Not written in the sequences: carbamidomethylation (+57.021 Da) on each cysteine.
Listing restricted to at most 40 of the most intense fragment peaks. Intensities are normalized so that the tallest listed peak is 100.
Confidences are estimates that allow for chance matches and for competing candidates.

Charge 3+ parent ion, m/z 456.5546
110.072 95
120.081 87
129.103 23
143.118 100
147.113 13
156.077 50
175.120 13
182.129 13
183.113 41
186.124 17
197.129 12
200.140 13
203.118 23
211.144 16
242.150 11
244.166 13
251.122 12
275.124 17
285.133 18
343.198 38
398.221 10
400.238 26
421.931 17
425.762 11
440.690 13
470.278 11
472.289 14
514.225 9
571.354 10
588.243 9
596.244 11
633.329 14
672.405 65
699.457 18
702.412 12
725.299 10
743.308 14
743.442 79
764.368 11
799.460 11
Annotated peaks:
110.072 H immonium
120.081 F immonium
156.077 y1+
200.140 a2+
275.124 y2-H2O+
398.221 internal-LFH
440.690 y7++
470.278 b4-H2O+
514.225 y8++
596.244 y5+
725.299 y6-H2O+
743.308 y6+
Putative peptide: QVLFHFTSDHH (confidence 0.95)
Elemental formula: C63H86N18O17; Calculated mass: 1366.6418 Da; Share of listed intensity explained: 34%; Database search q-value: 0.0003; Protein's organism: Danio rerio; Peptide ends: one end was not made by the enzyme; Order not fixed by the main ion series: Q1-L3, T7-H10

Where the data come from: The biological source of the sample is Danio rerio. Recorded for this sample: material: gastrointestinal tract. The proteins were cleaved with trypsin. Fragmentation was carried out by HCD, with Q Exactive HF as the instrument.